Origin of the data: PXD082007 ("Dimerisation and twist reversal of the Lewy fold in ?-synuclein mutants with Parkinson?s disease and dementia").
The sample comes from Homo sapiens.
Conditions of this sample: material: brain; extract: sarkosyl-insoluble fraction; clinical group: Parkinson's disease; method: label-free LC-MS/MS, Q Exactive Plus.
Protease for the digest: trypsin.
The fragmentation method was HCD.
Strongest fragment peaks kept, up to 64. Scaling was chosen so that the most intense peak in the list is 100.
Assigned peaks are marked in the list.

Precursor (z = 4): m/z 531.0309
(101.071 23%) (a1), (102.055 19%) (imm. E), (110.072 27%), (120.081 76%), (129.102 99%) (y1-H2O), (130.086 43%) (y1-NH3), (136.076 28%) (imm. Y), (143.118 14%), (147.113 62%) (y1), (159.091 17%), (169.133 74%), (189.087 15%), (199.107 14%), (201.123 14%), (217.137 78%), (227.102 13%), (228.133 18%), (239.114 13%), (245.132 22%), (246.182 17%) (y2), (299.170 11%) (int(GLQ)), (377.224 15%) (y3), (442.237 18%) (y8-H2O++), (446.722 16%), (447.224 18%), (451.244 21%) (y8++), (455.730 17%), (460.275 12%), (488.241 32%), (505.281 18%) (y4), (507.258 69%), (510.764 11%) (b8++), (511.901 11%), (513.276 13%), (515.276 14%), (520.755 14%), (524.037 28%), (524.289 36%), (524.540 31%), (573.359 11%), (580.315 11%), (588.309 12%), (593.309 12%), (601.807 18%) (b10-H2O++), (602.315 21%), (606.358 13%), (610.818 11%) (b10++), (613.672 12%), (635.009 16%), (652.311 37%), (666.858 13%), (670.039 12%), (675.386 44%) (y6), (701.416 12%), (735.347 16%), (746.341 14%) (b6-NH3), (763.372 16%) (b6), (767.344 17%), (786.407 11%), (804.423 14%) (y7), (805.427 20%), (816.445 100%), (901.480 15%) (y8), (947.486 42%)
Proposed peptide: QSYRDLKEVTPEGLQMVK (0.99)
Modified residues: none; Elemental formula: C92H153N25O30S; Precursor mass error: +0.4 ppm; Intensity explained: 32%; Cleavages seen: 9 of 17; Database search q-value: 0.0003; From protein: Bifunctional phosphoribosylaminoimidazole carboxylase/phosphoribosylaminoimidazole succinocarboxamide synthetase (PAICS, P22234); Observed mass: 2120.094 Da